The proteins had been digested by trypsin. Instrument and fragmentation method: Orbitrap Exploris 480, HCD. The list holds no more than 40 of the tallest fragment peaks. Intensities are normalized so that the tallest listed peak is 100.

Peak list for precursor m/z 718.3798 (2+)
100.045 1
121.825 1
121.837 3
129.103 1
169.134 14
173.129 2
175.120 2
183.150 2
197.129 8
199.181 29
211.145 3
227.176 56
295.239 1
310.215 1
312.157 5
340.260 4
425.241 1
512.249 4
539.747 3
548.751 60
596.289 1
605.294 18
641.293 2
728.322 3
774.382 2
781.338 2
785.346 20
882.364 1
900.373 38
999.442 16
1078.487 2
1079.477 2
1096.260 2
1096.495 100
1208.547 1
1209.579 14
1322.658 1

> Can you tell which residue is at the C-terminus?
R, arginine.

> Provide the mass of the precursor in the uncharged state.
That works out to 1434.745 Da: (m/z − 1.00728) × 2.

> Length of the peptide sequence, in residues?
Residues: 13.

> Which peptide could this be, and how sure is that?
ILLPVDGSESSYR (firm)

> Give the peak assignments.
mz,ion
169.134,PV-28 internal
175.120,y_1
183.150,LP-28 internal
197.129,PV internal
199.181,a_2
211.145,LP internal
227.176,b_2
310.215,LPV internal
312.157,PVD internal
340.260,b_3
425.241,LPVD internal
512.249,y_4
539.747,y_10-18^2
548.751,y_10^2
596.289,y_11-18^2
605.294,y_11^2
641.293,y_5
728.322,y_6
785.346,y_7
882.364,y_8-18
900.373,y_8
999.442,y_9
1078.487,y_10-18
1079.477,y_10-17
1096.495,y_10
1209.579,y_11
1322.658,y_12

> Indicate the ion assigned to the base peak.
Peak m/z 1096.495 -> y_10: the last 10 residues (PVDGSESSYR), charge 1+.

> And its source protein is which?
Universal stress protein family (DVU_0006, Q72G54, Nitratidesulfovibrio vulgaris), residues 6 to 18.